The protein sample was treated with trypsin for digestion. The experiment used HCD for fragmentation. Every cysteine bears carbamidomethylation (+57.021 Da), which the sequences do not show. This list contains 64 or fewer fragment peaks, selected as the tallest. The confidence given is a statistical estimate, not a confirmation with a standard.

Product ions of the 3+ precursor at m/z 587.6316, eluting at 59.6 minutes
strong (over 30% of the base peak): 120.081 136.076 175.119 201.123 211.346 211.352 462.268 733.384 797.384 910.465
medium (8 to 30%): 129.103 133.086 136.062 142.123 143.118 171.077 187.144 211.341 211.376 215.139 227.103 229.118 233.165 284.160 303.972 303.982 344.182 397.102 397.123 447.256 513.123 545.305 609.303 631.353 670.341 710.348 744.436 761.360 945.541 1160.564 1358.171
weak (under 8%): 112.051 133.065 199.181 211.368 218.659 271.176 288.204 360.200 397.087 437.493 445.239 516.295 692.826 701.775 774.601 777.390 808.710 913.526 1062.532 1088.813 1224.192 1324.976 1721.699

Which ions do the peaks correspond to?
ion	m/z
Y immonium	136.076
y1	175.119
a2	187.144
b2	215.139
y2-NH3	271.176
y2	288.204
y4-NH3	445.239
y4	462.268
y5-CH4SO	545.305
y5	609.303
b7-H2O	670.341
y6	710.348
y7-CH4SO	733.384
y7	797.384
y8	910.465
y10	1160.564

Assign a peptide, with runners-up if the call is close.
{"ITDTGLSYLSTM(+15.99)SSLR": "99%"}

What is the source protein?
F-box/LRR-repeat protein 16 (Fbxl16, A2RT62), residues 385 to 400.

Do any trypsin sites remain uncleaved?
There are none.

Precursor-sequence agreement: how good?
A theoretical m/z of 587.6293 puts the error at +3.8 ppm.